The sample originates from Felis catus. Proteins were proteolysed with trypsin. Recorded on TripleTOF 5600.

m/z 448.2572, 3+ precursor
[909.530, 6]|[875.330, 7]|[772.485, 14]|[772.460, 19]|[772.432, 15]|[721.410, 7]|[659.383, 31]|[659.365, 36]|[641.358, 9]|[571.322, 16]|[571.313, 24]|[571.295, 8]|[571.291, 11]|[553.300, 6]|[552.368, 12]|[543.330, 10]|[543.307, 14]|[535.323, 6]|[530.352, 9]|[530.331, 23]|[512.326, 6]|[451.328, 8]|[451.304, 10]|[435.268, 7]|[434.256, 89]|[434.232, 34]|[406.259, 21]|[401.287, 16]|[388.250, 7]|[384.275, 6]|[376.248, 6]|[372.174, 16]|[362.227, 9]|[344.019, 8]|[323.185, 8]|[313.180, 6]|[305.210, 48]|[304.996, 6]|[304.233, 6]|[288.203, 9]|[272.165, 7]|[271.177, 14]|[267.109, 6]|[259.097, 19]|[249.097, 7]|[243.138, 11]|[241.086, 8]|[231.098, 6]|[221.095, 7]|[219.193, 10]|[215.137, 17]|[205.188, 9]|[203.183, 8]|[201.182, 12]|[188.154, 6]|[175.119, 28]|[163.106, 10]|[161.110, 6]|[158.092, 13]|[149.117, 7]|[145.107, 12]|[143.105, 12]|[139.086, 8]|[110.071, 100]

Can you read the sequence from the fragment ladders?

The precursor is at m/z 448.2572, its charge is 3+, and its neutral mass is 1341.750 Da.

y ions in order from the C-terminus, measured from water plus a proton (19.018):
y1 175.119: +156.101 = R
y2 288.203: +113.084 = L/I
y3 401.287: +113.084 = L/I
y4 530.331: +129.044 = E
y5 659.365: +129.034 = E
y6 772.460: +113.095 = L/I
Step from the last y ion to MH+: 570.30 = a gap, perhaps E + H, after taking off the terminal +304.21

Series: b; read from: N-terminus; start: a proton (1.007):
b1 434.256: +433.249 = E with the terminal +304.21
b2 571.313: +137.057 = H

Peptide match [iTRAQ8plex]-EHIEELLR; calc. mass 1341.756 Da. Caveat: nothing in these steps tells L from I.

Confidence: very strong
Matched peaks: imm. H at 110.071; y1-NH3 at 158.092; y1 at 175.119; y2-NH3 at 271.177; y2 at 288.203; int. IEE at 372.174; y3 at 401.287; a1 at 406.259; b1 at 434.256; y4-H2O at 512.326; y4 at 530.331; b2-H2O at 553.300; b2 at 571.313; y5-H2O at 641.358; y5 at 659.365; y6 at 772.460